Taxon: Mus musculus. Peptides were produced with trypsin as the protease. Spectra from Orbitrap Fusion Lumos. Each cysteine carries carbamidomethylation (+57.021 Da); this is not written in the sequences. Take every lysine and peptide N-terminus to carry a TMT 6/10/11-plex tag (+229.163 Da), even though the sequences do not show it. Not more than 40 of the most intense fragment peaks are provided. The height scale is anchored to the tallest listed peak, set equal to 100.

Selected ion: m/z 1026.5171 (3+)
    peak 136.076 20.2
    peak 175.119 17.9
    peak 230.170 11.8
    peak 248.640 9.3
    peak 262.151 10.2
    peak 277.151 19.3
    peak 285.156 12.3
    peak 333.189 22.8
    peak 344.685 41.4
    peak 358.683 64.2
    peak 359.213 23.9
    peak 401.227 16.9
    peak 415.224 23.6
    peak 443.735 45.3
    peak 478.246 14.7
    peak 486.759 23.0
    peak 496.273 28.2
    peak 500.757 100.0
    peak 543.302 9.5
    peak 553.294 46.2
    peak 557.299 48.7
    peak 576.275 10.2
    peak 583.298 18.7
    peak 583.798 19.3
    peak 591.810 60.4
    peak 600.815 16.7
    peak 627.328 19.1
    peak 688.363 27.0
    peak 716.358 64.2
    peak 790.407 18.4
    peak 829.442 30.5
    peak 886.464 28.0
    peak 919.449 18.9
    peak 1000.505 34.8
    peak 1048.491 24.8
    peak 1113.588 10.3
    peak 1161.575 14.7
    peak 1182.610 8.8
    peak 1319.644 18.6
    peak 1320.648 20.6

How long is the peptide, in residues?
27 amino acid residues.

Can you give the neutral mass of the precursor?
Mass (neutral) 3076.529 Da, computed as (m/z − 1.00728) × 3.

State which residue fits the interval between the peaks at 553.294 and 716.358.
The gap amounts to 163.064; the matching residue is tyrosine (Y) at residue mass 163.063.

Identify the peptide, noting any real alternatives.
1. EHGYLGNLSAVASTEGTIEETLNEASR [0.99]

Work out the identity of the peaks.
y1 +R (175.119); y2 +S (262.151); y3 +A (333.189); y5 +NE (576.275); y7 +TL (790.407); y8 +E (919.449); y9 +E (1048.491); y10 +I (1161.575); y12 +GT (1319.644); b1 +E (359.213); b2 +H (496.273); b2²⁺ (248.640); b3 +G (553.294); b3²⁺ (277.151); b4 +Y (716.358); b4²⁺ (358.683); b5 +L (829.442); b5²⁺ (415.224); b6 +G (886.464); b6²⁺ (443.735); b7 +N (1000.505); b7²⁺ (500.757); b8 +L (1113.588); b8²⁺ (557.299); b9²⁺ +S (600.815); b9-H2O (1182.610); b9-H2O²⁺ (591.810); b10-H2O²⁺ (627.328); a4 (688.363); internal LGN (285.156); Y immonium (136.076); whole tag (230.170); y12 isotope (1320.648)